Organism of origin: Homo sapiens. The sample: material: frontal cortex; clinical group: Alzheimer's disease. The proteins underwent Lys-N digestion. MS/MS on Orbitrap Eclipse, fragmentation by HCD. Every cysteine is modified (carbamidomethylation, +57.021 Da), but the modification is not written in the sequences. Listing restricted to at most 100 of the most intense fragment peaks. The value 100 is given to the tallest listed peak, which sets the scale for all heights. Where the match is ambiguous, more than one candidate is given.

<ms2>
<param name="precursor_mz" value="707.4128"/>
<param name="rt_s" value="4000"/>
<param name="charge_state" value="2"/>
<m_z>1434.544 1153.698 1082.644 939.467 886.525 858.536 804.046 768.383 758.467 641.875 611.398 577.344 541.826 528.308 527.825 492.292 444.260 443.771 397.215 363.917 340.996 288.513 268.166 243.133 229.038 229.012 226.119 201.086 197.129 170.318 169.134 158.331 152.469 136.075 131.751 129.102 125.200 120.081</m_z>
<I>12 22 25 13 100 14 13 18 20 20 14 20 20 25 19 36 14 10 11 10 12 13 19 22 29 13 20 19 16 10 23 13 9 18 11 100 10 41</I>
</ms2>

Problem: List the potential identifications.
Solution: KRNVIFQPVAEL
Probability correct: 99%
Competing matches: none in contention

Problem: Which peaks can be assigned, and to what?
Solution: b7 = 886.53, imm(F) = 120.08, b8++ = 492.29, b9 = 1082.64, y5 = 528.31, int PV-CO = 169.13, b10 = 1153.70, y2-H2O = 243.13, b11++ = 641.88, int QP = 226.12, b9++ = 541.83, b6 = 758.47, b10++ = 577.34, int PVA = 268.17, int AE = 201.09, int PV = 197.13, b5 = 611.40, a7 = 858.54, b7++ = 443.77

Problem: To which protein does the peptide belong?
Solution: ATP-dependent 6-phosphofructokinase, platelet type (PFKP, Q01813), residues 724 to 735.

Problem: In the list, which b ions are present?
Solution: b5, b6, b7, b8, b9, b10 and b11.

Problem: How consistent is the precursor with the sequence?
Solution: The calculated m/z comes out at 707.4143, for an error of -2.1 ppm.

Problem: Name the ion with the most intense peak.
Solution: m/z 886.525 corresponds to b7, i.e. the first 7 residues (KRNVIFQ), charge 1+.